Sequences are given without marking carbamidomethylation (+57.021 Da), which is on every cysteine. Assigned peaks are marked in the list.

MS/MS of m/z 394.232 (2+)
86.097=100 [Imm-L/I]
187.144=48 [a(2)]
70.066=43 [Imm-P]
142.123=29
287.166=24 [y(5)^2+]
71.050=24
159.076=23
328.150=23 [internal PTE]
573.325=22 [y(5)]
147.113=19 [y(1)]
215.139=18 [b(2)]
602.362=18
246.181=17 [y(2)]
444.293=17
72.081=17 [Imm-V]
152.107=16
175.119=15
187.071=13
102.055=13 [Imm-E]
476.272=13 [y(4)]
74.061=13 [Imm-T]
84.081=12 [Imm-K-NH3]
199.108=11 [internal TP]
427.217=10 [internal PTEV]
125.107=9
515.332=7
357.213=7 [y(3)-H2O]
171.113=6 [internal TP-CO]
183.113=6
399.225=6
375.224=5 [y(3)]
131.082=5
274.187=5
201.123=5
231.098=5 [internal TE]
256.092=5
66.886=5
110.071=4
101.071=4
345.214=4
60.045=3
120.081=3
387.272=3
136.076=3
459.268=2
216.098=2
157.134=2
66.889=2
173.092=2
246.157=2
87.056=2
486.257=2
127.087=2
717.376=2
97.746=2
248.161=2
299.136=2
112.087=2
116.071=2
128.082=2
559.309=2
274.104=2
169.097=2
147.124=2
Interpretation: LTPTEVK
Confidence: 95%
Modifications: none | Molecular formula: C35H62N8O12 | Intensity explained: 61% | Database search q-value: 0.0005 | Precursor neutral mass: 786.449 Da | Order not shown by the fragments: L1-T2

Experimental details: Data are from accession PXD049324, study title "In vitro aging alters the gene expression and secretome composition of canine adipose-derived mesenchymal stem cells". organism=Canis lupus familiaris. Experimental condition: strain: adipose-derived mesenchymal stem cells; material: secretome (conditioned culture medium); health: healthy donor; medium: serum-free DMEM low glucose, 48 h; extract: TCA/deoxycholate protein precipitation, trypsin digest. Proteolysis: trypsin. Which instrument? Q Exactive Plus.